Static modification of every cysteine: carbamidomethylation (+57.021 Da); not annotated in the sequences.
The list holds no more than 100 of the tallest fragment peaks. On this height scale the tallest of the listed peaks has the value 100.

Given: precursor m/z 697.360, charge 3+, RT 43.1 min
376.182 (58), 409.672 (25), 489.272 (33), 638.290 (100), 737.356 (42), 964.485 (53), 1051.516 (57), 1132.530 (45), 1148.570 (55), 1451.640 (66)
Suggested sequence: FLDLLPENPSGGLVTW(+3.99)DGR
Probability: 35%
Alternative assignments: none in contention
Identified fragments:
| m/z | ion |
|---|---|
| 376.182 | b3 |
| 489.272 | b4 |
| 638.290 | y5 |
| 737.356 | y6 |
| 964.485 | y9 |
| 1051.516 | y10 |
| 1148.570 | y11 |

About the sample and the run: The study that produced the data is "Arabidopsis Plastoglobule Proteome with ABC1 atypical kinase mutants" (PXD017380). Species sampled: Arabidopsis thaliana. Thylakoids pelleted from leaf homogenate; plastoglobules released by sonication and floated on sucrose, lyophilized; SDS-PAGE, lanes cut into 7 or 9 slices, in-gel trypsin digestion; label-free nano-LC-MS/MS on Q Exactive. Experimental condition: strain: Col-0; time: 2.5 weeks growth; medium: soil, 16 hour photoperiod. The proteins were cleaved with trypsin. Instrument = Q Exactive.